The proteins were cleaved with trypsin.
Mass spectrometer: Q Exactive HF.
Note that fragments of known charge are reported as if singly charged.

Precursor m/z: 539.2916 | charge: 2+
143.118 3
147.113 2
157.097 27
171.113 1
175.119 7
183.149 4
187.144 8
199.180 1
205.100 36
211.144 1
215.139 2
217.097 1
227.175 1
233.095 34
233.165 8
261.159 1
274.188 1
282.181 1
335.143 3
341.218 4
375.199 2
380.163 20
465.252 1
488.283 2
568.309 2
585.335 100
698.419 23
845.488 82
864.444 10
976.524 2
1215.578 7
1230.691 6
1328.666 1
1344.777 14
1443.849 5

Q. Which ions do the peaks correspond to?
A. 585.335 -> y5; 845.488 -> y7; 205.100 -> a2; 233.095 -> b2; 698.419 -> y6; 380.163 -> b3; 233.165 -> internal FL-CO; 175.119 -> y1; 183.149 -> internal LP-CO; 375.199 -> y3; 488.283 -> y4; 568.309 -> y5-NH3; 976.524 -> y8; 261.159 -> internal FL; 211.144 -> internal LP; 282.181 -> internal PLA

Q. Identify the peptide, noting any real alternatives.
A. TMFLPLAER
Match confidence: 0.99

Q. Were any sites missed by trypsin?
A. Missed cleavages: none.